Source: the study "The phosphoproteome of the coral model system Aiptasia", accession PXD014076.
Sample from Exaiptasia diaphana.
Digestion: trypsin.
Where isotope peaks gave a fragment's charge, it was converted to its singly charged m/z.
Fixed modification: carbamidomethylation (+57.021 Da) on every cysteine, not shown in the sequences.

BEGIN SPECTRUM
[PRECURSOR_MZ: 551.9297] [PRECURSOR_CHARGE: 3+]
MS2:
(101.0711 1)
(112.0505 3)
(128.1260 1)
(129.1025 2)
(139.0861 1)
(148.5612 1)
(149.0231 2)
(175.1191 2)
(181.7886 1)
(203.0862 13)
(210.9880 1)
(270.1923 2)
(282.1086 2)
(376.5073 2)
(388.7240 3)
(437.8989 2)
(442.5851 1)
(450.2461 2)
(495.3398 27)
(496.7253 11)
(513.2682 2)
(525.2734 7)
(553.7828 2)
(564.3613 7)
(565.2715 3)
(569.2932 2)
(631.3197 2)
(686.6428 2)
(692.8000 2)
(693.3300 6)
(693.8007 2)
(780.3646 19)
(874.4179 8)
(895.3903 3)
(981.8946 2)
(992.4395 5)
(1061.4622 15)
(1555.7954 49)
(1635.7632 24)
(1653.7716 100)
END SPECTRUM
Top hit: RLPKS(ph)PDSQDFQR, probability 99%
Error: +0.1 ppm
Matched intensity: 64%
Protein: Uncharacterized protein (A0A913WR38)
Location: 247-259
Taxon: Exaiptasia diaphana
Stretches of unproven order: R1-L2, P3-K4, F11-Q12
Peak labels: 101.0711 = Q immonium; 175.1191 = y1; 270.1923 = b2; 388.7240 = b7-H3PO4^2; 450.2461 = y3; 495.3398 = b4; 496.7253 = y8^2; 553.7828 = b10-H3PO4^2; 564.3613 = b5-H3PO4; 565.2715 = y4; 692.8000 = y11^2; 693.3300 = y5; 780.3646 = y6; 874.4179 = b7; 895.3903 = y7; 992.4395 = y8; 1061.4622 = y9-H3PO4; 1653.7716 = precursor